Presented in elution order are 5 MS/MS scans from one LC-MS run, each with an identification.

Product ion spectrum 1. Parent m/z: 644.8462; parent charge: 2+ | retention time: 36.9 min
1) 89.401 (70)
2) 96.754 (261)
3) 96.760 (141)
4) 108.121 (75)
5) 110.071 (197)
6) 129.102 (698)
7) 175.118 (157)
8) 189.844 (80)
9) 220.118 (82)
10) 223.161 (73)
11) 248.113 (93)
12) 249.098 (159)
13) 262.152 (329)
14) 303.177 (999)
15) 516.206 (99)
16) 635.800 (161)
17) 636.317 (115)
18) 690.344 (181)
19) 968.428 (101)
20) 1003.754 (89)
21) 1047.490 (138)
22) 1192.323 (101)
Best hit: KIDNKGEIESR - 0.90
Chemical formula: C53H93N17O20
Error: -0.3 ppm
Measured neutral mass: 1287.678 Da
Matched peaks:
1) 89.401 (70) = ?
2) 96.754 (261) = ?
3) 96.760 (141) = ?
4) 108.121 (75) = ?
5) 110.071 (197) = ?
6) 129.102 (698) = ?
7) 175.118 (157) = y1
8) 189.844 (80) = ?
9) 220.118 (82) = ?
10) 223.161 (73) = ?
11) 248.113 (93) = ?
12) 249.098 (159) = ?
13) 262.152 (329) = y2
14) 303.177 (999) = ?
15) 516.206 (99) = ?
16) 635.800 (161) = ?
17) 636.317 (115) = ?
18) 690.344 (181) = y6
19) 968.428 (101) = ?
20) 1003.754 (89) = ?
21) 1047.490 (138) = y9
22) 1192.323 (101) = ?

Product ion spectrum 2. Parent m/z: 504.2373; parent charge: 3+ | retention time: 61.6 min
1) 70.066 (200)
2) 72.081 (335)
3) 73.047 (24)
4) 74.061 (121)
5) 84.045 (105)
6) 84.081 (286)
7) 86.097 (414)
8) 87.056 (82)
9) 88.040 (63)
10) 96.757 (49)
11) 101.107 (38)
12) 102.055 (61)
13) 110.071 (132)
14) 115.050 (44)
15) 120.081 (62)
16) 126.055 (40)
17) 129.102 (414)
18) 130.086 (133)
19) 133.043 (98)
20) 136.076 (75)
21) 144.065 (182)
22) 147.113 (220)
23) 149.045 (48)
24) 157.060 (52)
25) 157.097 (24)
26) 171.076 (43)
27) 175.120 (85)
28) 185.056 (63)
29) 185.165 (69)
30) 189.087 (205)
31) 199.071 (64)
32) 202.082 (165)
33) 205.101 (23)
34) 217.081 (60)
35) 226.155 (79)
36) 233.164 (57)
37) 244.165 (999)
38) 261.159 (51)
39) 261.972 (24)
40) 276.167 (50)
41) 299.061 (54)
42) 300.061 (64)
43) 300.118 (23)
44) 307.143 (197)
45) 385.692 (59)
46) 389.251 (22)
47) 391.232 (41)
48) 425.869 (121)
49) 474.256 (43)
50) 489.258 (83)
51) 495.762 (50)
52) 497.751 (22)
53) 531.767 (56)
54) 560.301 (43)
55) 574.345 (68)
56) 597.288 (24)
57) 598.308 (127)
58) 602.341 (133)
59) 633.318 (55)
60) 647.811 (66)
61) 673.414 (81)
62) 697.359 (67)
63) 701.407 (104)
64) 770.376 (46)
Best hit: DTTMDHLHAENVK - 0.99
Chemical formula: C62H99N19O23S
Error: +1.2 ppm
Measured neutral mass: 1509.690 Da
Matched peaks:
1) 70.066 (200) = ?
2) 72.081 (335) = immonium V
3) 73.047 (24) = ?
4) 74.061 (121) = y1(2+)
5) 84.045 (105) = immonium E-H2O
6) 84.081 (286) = immonium K-NH3
7) 86.097 (414) = immonium L/I
8) 87.056 (82) = immonium N
9) 88.040 (63) = a1
10) 96.757 (49) = ?
11) 101.107 (38) = immonium K
12) 102.055 (61) = immonium E
13) 110.071 (132) = immonium H
14) 115.050 (44) = ?
15) 120.081 (62) = ?
16) 126.055 (40) = ?
17) 129.102 (414) = y1-H2O
18) 130.086 (133) = y1-NH3
19) 133.043 (98) = ?
20) 136.076 (75) = ?
21) 144.065 (182) = ?
22) 147.113 (220) = y1
23) 149.045 (48) = ?
24) 157.060 (52) = ?
25) 157.097 (24) = ?
26) 171.076 (43) = ?
27) 175.120 (85) = ?
28) 185.056 (63) = ?
29) 185.165 (69) = ?
30) 189.087 (205) = a2
31) 199.071 (64) = b2-H2O
32) 202.082 (165) = ?
33) 205.101 (23) = ?
34) 217.081 (60) = b2
35) 226.155 (79) = ?
36) 233.164 (57) = ?
37) 244.165 (999) = ?
38) 261.159 (51) = ?
39) 261.972 (24) = ?
40) 276.167 (50) = ?
41) 299.061 (54) = ?
42) 300.061 (64) = ?
43) 300.118 (23) = b3-H2O
44) 307.143 (197) = ?
45) 385.692 (59) = ?
46) 389.251 (22) = ?
47) 391.232 (41) = ?
48) 425.869 (121) = ?
49) 474.256 (43) = y8(2+)
50) 489.258 (83) = ?
51) 495.762 (50) = ?
52) 497.751 (22) = ?
53) 531.767 (56) = y9(2+)
54) 560.301 (43) = y5
55) 574.345 (68) = ?
56) 597.288 (24) = y10(2+)
57) 598.308 (127) = ?
58) 602.341 (133) = ?
59) 633.318 (55) = ?
60) 647.811 (66) = y11(2+)
61) 673.414 (81) = ?
62) 697.359 (67) = y6
63) 701.407 (104) = ?
64) 770.376 (46) = ?

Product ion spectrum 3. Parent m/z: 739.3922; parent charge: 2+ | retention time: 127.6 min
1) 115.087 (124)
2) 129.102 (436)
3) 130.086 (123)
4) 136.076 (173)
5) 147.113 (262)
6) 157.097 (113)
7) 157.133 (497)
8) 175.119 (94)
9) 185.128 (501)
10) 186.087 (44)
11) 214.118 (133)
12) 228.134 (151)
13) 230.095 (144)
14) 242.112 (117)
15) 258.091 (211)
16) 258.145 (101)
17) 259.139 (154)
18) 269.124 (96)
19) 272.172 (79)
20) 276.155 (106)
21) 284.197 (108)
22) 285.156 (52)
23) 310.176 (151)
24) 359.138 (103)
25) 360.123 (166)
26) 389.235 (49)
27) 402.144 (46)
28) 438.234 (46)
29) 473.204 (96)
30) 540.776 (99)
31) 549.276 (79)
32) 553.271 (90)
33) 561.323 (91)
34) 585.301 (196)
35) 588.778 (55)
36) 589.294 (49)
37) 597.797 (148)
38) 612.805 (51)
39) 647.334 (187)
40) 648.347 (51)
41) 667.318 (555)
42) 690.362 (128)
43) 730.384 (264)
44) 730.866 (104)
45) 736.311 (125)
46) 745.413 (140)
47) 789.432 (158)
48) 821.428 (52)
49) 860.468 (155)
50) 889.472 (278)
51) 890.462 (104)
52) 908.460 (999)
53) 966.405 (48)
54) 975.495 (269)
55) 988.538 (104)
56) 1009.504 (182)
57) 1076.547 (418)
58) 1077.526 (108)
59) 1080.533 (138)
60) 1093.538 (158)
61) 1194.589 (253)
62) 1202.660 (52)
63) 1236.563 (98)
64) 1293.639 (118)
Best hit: AIVNATSHVFQYK - 0.99
Chemical formula: C68H104N18O19
Error: -1.8 ppm
Measured neutral mass: 1476.770 Da
Matched peaks:
1) 115.087 (124) = ?
2) 129.102 (436) = y1-H2O
3) 130.086 (123) = y1-NH3
4) 136.076 (173) = immonium Y
5) 147.113 (262) = y1
6) 157.097 (113) = ?
7) 157.133 (497) = a2
8) 175.119 (94) = ?
9) 185.128 (501) = b2
10) 186.087 (44) = int. NA
11) 214.118 (133) = int. VN
12) 228.134 (151) = ?
13) 230.095 (144) = ?
14) 242.112 (117) = ?
15) 258.091 (211) = ?
16) 258.145 (101) = ?
17) 259.139 (154) = ?
18) 269.124 (96) = ?
19) 272.172 (79) = ?
20) 276.155 (106) = ?
21) 284.197 (108) = b3
22) 285.156 (52) = ?
23) 310.176 (151) = y2
24) 359.138 (103) = ?
25) 360.123 (166) = ?
26) 389.235 (49) = ?
27) 402.144 (46) = ?
28) 438.234 (46) = y3
29) 473.204 (96) = ?
30) 540.776 (99) = y9(2+)
31) 549.276 (79) = ?
32) 553.271 (90) = ?
33) 561.323 (91) = ?
34) 585.301 (196) = y4
35) 588.778 (55) = ?
36) 589.294 (49) = ?
37) 597.797 (148) = y10(2+)
38) 612.805 (51) = ?
39) 647.334 (187) = y11(2+)
40) 648.347 (51) = ?
41) 667.318 (555) = ?
42) 690.362 (128) = ?
43) 730.384 (264) = p-H2O(2+)
44) 730.866 (104) = ?
45) 736.311 (125) = ?
46) 745.413 (140) = ?
47) 789.432 (158) = ?
48) 821.428 (52) = y6
49) 860.468 (155) = ?
50) 889.472 (278) = ?
51) 890.462 (104) = ?
52) 908.460 (999) = y7
53) 966.405 (48) = ?
54) 975.495 (269) = ?
55) 988.538 (104) = ?
56) 1009.504 (182) = y8
57) 1076.547 (418) = ?
58) 1077.526 (108) = ?
59) 1080.533 (138) = ?
60) 1093.538 (158) = ?
61) 1194.589 (253) = y10
62) 1202.660 (52) = ?
63) 1236.563 (98) = ?
64) 1293.639 (118) = ?
Looks chimeric with: GVAGTGQPYVNYPR, charge 2, m/z 739.87; its peaks: b2 157.097, y1 175.119, b3 228.134, y2 272.172, b4 285.156, y4 549.276, y5 648.347, y9 1093.538

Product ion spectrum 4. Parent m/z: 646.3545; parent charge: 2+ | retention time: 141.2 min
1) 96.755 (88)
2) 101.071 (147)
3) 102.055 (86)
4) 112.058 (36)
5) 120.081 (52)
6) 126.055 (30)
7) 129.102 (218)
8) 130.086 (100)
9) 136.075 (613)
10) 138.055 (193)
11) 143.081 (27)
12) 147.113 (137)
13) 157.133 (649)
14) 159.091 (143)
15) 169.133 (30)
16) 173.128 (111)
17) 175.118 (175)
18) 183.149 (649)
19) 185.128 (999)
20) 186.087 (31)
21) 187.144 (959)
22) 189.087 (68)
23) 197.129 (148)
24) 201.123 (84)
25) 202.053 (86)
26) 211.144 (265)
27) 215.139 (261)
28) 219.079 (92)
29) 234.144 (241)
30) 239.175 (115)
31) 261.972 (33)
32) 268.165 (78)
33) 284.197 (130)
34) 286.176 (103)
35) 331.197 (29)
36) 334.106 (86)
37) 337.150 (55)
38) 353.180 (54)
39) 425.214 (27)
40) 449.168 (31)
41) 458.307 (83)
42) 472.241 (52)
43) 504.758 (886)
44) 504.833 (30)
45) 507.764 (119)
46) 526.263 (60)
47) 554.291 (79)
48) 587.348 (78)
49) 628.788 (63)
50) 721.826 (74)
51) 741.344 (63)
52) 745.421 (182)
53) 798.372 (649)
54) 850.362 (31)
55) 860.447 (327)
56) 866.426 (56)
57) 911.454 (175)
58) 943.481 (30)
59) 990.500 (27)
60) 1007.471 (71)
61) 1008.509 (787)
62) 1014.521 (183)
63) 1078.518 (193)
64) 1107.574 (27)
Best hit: AIVPIGSQTSYR - 0.99
Chemical formula: C57H94N16O18
Error: +1.0 ppm
Measured neutral mass: 1290.694 Da
Matched peaks:
1) 96.755 (88) = ?
2) 101.071 (147) = immonium Q
3) 102.055 (86) = ?
4) 112.058 (36) = ?
5) 120.081 (52) = ?
6) 126.055 (30) = ?
7) 129.102 (218) = ?
8) 130.086 (100) = ?
9) 136.075 (613) = immonium Y
10) 138.055 (193) = ?
11) 143.081 (27) = ?
12) 147.113 (137) = ?
13) 157.133 (649) = a2
14) 159.091 (143) = ?
15) 169.133 (30) = int. VP-CO
16) 173.128 (111) = ?
17) 175.118 (175) = y1
18) 183.149 (649) = int. PI-CO
19) 185.128 (999) = b2
20) 186.087 (31) = ?
21) 187.144 (959) = ?
22) 189.087 (68) = int. TS
23) 197.129 (148) = int. VP
24) 201.123 (84) = ?
25) 202.053 (86) = ?
26) 211.144 (265) = int. PI
27) 215.139 (261) = ?
28) 219.079 (92) = ?
29) 234.144 (241) = ?
30) 239.175 (115) = ?
31) 261.972 (33) = ?
32) 268.165 (78) = int. PIG
33) 284.197 (130) = b3
34) 286.176 (103) = ?
35) 331.197 (29) = ?
36) 334.106 (86) = ?
37) 337.150 (55) = ?
38) 353.180 (54) = ?
39) 425.214 (27) = y3
40) 449.168 (31) = ?
41) 458.307 (83) = ?
42) 472.241 (52) = ?
43) 504.758 (886) = y9(2+)
44) 504.833 (30) = ?
45) 507.764 (119) = ?
46) 526.263 (60) = y4
47) 554.291 (79) = y10(2+)
48) 587.348 (78) = ?
49) 628.788 (63) = ?
50) 721.826 (74) = ?
51) 741.344 (63) = y6
52) 745.421 (182) = ?
53) 798.372 (649) = y7
54) 850.362 (31) = ?
55) 860.447 (327) = ?
56) 866.426 (56) = ?
57) 911.454 (175) = y8
58) 943.481 (30) = ?
59) 990.500 (27) = y9-H2O
60) 1007.471 (71) = ?
61) 1008.509 (787) = y9
62) 1014.521 (183) = ?
63) 1078.518 (193) = ?
64) 1107.574 (27) = y10

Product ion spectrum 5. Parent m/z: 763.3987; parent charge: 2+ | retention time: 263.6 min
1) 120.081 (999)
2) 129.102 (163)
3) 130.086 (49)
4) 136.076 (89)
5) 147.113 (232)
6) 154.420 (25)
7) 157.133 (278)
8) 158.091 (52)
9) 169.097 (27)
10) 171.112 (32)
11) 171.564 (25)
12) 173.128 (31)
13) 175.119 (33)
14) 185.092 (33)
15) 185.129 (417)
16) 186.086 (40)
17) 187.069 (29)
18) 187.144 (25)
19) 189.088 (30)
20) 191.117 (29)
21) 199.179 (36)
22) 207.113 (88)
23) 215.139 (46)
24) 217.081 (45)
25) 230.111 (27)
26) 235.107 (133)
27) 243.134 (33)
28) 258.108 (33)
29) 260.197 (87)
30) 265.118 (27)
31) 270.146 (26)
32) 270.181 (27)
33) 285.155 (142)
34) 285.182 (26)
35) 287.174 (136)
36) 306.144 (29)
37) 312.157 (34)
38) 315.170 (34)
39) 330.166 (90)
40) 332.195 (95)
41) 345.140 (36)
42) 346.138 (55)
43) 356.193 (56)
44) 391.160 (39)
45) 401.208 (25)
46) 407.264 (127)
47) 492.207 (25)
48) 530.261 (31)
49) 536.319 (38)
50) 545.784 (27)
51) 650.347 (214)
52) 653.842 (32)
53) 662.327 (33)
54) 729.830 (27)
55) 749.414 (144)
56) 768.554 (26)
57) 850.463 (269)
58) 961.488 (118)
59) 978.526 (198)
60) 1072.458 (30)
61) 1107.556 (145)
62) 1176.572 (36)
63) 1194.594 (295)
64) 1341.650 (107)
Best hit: LAFSEQTVNEFLK - 0.99
Chemical formula: C70H108N16O22
Error: +0.3 ppm
Measured neutral mass: 1524.783 Da
Matched peaks:
1) 120.081 (999) = immonium F
2) 129.102 (163) = y1-H2O
3) 130.086 (49) = y1-NH3
4) 136.076 (89) = ?
5) 147.113 (232) = y1
6) 154.420 (25) = ?
7) 157.133 (278) = a2
8) 158.091 (52) = ?
9) 169.097 (27) = ?
10) 171.112 (32) = ?
11) 171.564 (25) = ?
12) 173.128 (31) = ?
13) 175.119 (33) = ?
14) 185.092 (33) = ?
15) 185.129 (417) = b2
16) 186.086 (40) = ?
17) 187.069 (29) = ?
18) 187.144 (25) = ?
19) 189.088 (30) = int. SE-CO
20) 191.117 (29) = ?
21) 199.179 (36) = ?
22) 207.113 (88) = int. FS-CO
23) 215.139 (46) = ?
24) 217.081 (45) = int. SE
25) 230.111 (27) = int. QT
26) 235.107 (133) = int. FS
27) 243.134 (33) = ?
28) 258.108 (33) = int. EQ
29) 260.197 (87) = y2
30) 265.118 (27) = ?
31) 270.146 (26) = ?
32) 270.181 (27) = ?
33) 285.155 (142) = ?
34) 285.182 (26) = ?
35) 287.174 (136) = ?
36) 306.144 (29) = int. AFS
37) 312.157 (34) = ?
38) 315.170 (34) = ?
39) 330.166 (90) = ?
40) 332.195 (95) = b3
41) 345.140 (36) = int. SEQ
42) 346.138 (55) = ?
43) 356.193 (56) = ?
44) 391.160 (39) = int. NEF
45) 401.208 (25) = ?
46) 407.264 (127) = y3
47) 492.207 (25) = int. FSEQ
48) 530.261 (31) = b5-H2O
49) 536.319 (38) = ?
50) 545.784 (27) = y9-NH3(2+)
51) 650.347 (214) = y5
52) 653.842 (32) = ?
53) 662.327 (33) = y11-H2O(2+)
54) 729.830 (27) = ?
55) 749.414 (144) = y6
56) 768.554 (26) = ?
57) 850.463 (269) = y7
58) 961.488 (118) = y8-NH3
59) 978.526 (198) = y8
60) 1072.458 (30) = ?
61) 1107.556 (145) = y9
62) 1176.572 (36) = y10-H2O
63) 1194.594 (295) = y10
64) 1341.650 (107) = y11

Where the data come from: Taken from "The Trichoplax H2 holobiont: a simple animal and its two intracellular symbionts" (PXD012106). Sample from Trichoplax sp. H2. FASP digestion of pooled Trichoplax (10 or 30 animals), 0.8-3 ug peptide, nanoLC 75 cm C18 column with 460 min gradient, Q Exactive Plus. Experimental condition: material: whole animals. Enzyme: trypsin. These are HCD spectra.